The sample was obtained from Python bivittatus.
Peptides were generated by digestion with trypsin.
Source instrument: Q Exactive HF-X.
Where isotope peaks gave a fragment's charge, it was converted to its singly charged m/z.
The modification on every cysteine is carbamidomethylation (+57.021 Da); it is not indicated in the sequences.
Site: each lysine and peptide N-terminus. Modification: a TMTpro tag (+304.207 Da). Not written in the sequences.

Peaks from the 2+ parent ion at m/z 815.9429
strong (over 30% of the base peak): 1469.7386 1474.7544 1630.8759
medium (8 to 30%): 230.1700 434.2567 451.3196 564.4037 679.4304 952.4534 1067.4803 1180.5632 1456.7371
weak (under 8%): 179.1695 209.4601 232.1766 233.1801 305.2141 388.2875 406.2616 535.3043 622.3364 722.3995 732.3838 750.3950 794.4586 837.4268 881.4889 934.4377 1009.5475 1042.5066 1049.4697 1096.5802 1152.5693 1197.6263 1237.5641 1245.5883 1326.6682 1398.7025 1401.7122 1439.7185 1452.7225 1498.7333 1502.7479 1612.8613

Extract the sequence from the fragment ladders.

The precursor's neutral mass is 1629.871 Da, given m/z 815.9429 and charge 2+.

y ladder from the C-terminus, baseline water + proton = 19.018:
y1 451.3196: +432.3018 = K(+304.21)
y2 564.4037: +113.0841 = L/I
y3 679.4304: +115.0267 = D
y4 794.4586: +115.0282 = D
y5 881.4889: +87.0303 = S
y6 1009.5475: +128.0586 = Q
y7 1096.5802: +87.0327 = S
y8 1197.6263: +101.0461 = T
Remainder from the last y ion to MH+: 433.25 = E with the terminal +304.21

For the b series, read from the N-terminus and start from a proton (1.007):
b1 434.2567: +433.2494 = E with the terminal +304.21
b2 535.3043: +101.0476 = T
b3 622.3364: +87.0321 = S
b4 750.3950: +128.0586 = Q
b5 837.4268: +87.0318 = S
b6 952.4534: +115.0266 = D
b7 1067.4803: +115.0269 = D
b8 1180.5632: +113.0829 = L/I
Remaining mass between the last b ion and MH+ - H2O: 432.30 = K(+304.21)

The peptide that matches is ETSQSDDIK, with a calculated mass of 1629.871 Da. The steps do not tell L from I, so the letters chosen there are not shown by the ladders.

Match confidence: 0.99
Peaks accounted for: 451.3196 -> y1 | 564.4037 -> y2 | 679.4304 -> y3 | 794.4586 -> y4 | 881.4889 -> y5 | 1009.5475 -> y6 | 1096.5802 -> y7 | 1197.6263 -> y8 | 434.2567 -> b1 | 535.3043 -> b2 | 622.3364 -> b3 | 750.3950 -> b4 | 837.4268 -> b5 | 952.4534 -> b6 | 1067.4803 -> b7 | 1180.5632 -> b8 | 732.3838 -> b4-H2O | 934.4377 -> b6-H2O | 1049.4697 -> b7-H2O | 406.2616 -> a1 | 722.3995 -> a4 | 1152.5693 -> a8 | 1630.8759 -> precursor | 305.2141 -> intact tag